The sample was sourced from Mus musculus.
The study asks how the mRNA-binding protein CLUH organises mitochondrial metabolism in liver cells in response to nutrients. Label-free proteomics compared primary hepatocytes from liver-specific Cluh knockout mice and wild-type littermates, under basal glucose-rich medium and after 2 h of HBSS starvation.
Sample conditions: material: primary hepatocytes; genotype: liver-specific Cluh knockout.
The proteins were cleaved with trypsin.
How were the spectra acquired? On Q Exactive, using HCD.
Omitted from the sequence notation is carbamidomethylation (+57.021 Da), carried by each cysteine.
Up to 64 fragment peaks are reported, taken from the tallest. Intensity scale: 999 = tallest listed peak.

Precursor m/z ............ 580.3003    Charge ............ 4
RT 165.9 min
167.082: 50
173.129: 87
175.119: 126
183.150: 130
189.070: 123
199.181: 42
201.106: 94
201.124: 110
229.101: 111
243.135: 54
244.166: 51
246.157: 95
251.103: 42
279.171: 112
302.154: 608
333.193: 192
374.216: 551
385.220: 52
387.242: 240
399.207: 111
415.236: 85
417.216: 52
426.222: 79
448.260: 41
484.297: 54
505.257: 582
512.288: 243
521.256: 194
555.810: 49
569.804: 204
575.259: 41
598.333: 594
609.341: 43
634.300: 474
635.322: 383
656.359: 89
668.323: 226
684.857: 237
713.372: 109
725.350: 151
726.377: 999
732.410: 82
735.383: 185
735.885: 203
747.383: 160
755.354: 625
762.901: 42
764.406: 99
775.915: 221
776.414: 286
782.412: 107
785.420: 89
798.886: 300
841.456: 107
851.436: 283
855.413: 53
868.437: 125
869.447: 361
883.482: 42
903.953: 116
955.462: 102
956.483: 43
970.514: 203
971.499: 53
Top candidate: PMIGIPLFGEQHDNIAHMVAK (prob. 90%)
PTMs: none
Chemical formula: C104H164N28O28S2
Precursor mass error: +0.4 ppm
Observed mass: 2317.172 Da
Peak assignments:
201.106,a2
201.124,y2-NH3
229.101,b2
385.220,y7(2+)
399.207,b4
448.260,y4
484.297,a5
512.288,b5
609.341,b6
656.359,y6
725.350,y13(2+)
798.886,y14(2+)
855.413,y15(2+)
883.482,y8
903.953,y16(2+)